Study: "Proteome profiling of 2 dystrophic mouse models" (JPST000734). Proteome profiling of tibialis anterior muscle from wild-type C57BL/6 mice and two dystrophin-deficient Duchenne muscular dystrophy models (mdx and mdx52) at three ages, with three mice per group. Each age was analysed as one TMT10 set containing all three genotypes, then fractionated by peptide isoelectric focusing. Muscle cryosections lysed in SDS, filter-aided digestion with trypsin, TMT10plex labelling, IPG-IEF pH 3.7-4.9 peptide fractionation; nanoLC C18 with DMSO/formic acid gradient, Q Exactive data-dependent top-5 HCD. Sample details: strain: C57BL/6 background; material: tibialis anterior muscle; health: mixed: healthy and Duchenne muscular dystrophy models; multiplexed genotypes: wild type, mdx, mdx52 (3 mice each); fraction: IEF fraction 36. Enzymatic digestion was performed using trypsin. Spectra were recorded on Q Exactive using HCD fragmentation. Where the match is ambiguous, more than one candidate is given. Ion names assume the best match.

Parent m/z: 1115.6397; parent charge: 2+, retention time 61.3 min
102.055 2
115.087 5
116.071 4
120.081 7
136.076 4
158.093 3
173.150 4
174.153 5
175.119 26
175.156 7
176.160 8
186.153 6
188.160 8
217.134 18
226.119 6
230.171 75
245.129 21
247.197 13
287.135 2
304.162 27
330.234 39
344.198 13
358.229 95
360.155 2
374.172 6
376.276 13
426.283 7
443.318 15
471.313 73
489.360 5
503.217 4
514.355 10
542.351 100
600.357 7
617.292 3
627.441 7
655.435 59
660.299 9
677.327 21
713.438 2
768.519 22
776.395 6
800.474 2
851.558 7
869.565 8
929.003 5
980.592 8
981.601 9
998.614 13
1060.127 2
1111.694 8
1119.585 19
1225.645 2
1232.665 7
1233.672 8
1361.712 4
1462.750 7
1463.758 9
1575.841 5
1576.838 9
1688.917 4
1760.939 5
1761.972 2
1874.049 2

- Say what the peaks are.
  102.055: imm E, 120.081: imm F, 158.093: y1-NH3, 175.119: y1, 217.134: int(PF-CO), 230.171: cleaved tag, 245.129: int(PF), 287.135: y2-NH3, 304.162: y2, 330.234: a1, 344.198: int(PFV), 358.229: b1, 374.172: int(PFE), 443.318: a2, 471.313: b2, 503.217: int(PFEE), 514.355: a3, 542.351: b3, 627.441: a4, 655.435: b4, 660.299: y5-NH3, 677.327: y5, 768.519: b5, 776.395: y6, 851.558: b6-H2O, 869.565: b6, 980.592: b7-H2O, 981.601: b7-H2O isotope, 998.614: b7, 1111.694: b8, 1119.585: y9, 1232.665: y10, 1233.672: y10 isotope, 1361.712: y11, 1462.750: y12, 1463.758: y12 isotope, 1575.841: y13, 1576.838: y13 isotope, 1688.917: y14

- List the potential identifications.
  [TMT6plex]-QLAILTELPFVVPFEER (prob. 99%)